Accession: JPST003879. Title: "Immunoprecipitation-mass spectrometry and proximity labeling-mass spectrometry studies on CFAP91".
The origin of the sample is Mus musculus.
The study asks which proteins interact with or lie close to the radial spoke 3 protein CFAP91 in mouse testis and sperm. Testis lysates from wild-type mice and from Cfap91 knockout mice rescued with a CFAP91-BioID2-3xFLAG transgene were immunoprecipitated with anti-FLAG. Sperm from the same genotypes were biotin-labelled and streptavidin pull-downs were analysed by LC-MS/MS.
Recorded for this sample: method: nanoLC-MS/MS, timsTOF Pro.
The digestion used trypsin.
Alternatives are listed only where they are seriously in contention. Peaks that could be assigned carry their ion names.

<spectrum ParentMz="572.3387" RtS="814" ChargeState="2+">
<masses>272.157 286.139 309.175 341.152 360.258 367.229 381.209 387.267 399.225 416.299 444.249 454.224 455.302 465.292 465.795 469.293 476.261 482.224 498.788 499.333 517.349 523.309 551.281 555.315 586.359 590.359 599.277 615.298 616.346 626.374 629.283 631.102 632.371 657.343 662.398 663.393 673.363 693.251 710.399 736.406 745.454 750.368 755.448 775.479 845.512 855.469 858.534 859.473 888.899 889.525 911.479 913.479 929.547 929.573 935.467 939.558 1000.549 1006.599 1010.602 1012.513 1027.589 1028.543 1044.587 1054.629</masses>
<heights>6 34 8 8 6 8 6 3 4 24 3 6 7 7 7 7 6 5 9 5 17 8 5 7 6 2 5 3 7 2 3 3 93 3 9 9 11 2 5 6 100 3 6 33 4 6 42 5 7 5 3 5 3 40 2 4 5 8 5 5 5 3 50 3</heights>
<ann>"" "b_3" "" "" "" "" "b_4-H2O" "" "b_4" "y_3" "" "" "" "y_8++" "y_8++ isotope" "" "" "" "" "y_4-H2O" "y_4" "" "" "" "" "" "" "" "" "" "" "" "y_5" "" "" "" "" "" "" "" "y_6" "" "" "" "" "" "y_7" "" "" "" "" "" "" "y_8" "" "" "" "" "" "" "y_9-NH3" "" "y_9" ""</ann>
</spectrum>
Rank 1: VDALIDTIKR
P(correct): 99%
Mods: none
Monoisotopic mass: 1142.6659 Da
Intensity explained: 60%
Bond coverage: 7 of 9
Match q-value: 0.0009
Taxon: Mus musculus
Cleavage: one end was not made by the enzyme